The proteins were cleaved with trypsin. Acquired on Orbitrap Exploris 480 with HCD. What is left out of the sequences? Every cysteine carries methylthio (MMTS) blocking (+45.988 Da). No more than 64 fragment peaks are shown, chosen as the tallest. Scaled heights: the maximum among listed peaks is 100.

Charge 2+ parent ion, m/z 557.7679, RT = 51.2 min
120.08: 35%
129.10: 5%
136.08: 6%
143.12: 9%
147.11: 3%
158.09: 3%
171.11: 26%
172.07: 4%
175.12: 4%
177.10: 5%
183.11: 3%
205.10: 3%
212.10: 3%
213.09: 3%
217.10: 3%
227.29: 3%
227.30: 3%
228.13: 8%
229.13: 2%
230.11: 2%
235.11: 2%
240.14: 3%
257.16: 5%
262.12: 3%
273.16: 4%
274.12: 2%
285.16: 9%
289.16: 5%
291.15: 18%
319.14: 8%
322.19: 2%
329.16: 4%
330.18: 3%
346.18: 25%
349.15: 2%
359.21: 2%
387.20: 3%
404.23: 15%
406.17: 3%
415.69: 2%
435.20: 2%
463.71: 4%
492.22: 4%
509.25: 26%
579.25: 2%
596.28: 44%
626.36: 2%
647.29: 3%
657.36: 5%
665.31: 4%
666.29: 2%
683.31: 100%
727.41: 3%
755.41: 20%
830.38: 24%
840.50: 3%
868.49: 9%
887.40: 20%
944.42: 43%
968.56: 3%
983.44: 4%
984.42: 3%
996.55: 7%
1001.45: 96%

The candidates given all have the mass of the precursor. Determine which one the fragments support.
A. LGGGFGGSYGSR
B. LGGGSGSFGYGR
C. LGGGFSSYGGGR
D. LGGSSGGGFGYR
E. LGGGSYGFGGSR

Selected: C, LGGGFSSYGGGR.

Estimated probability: 0.99
Explained peaks:
ion	m/z
y7	683.31
y11	1001.45
y6	596.28
y10	944.42
imm. F	120.08
y5	509.25
b2	171.11
y4	346.18
y8	830.38
y9	887.40
a2	143.12
b4	285.16
int GGGF	319.14
b3	228.13
imm. Y	136.08
int GF-CO	177.10
y3	289.16
a4	257.16
int GGG	172.07
y5-NH3	492.22
y1	175.12
y11-H2O	983.44
y7-H2O	665.31
y4-NH3	329.16
y10-H2O++	463.71
int FS-H2O	217.10
y11-NH3	984.42
int GF	205.10
int GGF	262.12
y1-NH3	158.09
int FS	235.11
y9-H2O++	435.20
int GGFS	349.15
y7-NH3	666.29
y6-NH3	579.25
y8++	415.69